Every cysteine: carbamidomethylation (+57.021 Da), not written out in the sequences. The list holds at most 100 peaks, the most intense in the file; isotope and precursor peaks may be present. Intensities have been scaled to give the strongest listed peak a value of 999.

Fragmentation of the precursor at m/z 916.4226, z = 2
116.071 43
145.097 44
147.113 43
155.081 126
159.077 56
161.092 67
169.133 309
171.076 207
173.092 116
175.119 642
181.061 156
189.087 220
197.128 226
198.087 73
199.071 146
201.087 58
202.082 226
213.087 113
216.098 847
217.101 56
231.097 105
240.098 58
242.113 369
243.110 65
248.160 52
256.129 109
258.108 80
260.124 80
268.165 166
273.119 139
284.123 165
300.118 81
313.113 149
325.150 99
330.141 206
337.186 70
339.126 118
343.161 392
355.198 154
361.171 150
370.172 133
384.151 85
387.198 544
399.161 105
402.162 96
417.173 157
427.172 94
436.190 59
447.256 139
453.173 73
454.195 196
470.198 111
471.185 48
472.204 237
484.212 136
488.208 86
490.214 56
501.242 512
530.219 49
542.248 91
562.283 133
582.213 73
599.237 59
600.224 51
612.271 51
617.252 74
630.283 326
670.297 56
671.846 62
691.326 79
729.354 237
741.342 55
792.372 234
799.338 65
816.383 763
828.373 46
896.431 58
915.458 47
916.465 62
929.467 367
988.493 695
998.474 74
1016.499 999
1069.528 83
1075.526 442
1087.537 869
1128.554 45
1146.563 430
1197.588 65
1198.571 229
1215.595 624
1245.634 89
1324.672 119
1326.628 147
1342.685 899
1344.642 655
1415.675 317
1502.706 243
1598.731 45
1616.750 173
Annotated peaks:
mz,ion
175.12,y1+
387.20,y3+
501.24,y4+
630.28,y5+
729.35,y6+
816.38,y7+
929.47,y8+
1016.50,y9+
1087.54,y10+
1215.60,y11+
1344.64,y12+
1415.68,y13+
1502.71,y14+
1616.75,y15+
216.10,b2+
330.14,b3+
417.17,b4+
488.21,b5+
617.25,b6+
273.12,y2-NH3+
370.17,y3-NH3+
484.21,y4-NH3+
612.27,y5-H2O+
1069.53,y10-H2O+
1197.59,y11-H2O+
1198.57,y11-NH3+
1326.63,y12-H2O+
1598.73,y15-H2O+
198.09,b2-H2O+
199.07,b2-NH3+
313.11,b3-NH3+
399.16,b4-H2O+
470.20,b5-H2O+
471.19,b5-NH3+
599.24,b6-H2O+
600.22,b6-NH3+
159.08,int. SA
173.09,int. AE-CO
201.09,int. AE
202.08,int. NS
213.09,int. PD
240.10,int. EQ-H2O
243.11,int. QN
258.11,int. EQ
325.15,int. VEN-H2O
343.16,int. VEN
402.16,int. NSAE
217.10,b2+ 13C
Call: SQNSAEQASLSVENPDR 0.99
PTMs: none | Formula: C72H118N24O32 | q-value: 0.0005 | Order not shown by the fragments: S1-Q2, P15-D16

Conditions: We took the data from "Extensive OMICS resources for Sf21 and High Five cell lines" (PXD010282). The study covers Spodoptera frugiperda and Trichoplusia ni. Recorded for this sample: strain: Sf21; material: cells; extract: tryptic peptides, high pH reversed-phase prefractionated; method: MaxQuant Andromeda peak list, HCD FTMS. Digestion: trypsin. Note that fragments of known charge are reported as if singly charged.